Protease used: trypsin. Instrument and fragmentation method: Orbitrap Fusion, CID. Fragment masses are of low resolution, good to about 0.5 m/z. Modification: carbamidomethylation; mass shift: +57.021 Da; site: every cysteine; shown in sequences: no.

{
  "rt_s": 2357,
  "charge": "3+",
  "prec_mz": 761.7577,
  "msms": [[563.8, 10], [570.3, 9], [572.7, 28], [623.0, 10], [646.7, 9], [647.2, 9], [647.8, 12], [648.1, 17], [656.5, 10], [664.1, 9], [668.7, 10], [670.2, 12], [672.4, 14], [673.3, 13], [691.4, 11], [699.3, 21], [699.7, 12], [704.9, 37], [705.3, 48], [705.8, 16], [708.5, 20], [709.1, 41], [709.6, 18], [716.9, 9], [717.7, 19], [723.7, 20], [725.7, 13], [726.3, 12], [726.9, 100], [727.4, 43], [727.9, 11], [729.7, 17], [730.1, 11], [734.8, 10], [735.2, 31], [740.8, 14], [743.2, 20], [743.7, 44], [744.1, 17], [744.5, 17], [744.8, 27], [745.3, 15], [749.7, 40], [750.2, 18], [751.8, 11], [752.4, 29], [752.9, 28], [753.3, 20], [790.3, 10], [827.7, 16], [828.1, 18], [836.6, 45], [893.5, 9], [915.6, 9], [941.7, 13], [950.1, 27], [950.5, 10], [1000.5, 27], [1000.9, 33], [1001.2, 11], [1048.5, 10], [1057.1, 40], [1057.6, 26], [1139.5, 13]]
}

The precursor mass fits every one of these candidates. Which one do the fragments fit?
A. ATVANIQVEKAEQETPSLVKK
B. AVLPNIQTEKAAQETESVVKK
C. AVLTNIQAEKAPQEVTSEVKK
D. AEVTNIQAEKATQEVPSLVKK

C, AVLTNIQAEKAPQEVTSEVKK. Matching the b and y ions to the spectrum gives 4 for A, 4 for B, 12 for C and 4 for D.

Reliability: 0.99
Peak labels: 691.4 = y_6, 790.3 = y_7, 672.4 = y_12++, 836.6 = y_15++, 950.1 = y_17++, 1000.9 = y_18++, 1057.1 = y_19++, 705.3 = y_19+++, 1139.5 = b_11, 570.3 = b_11++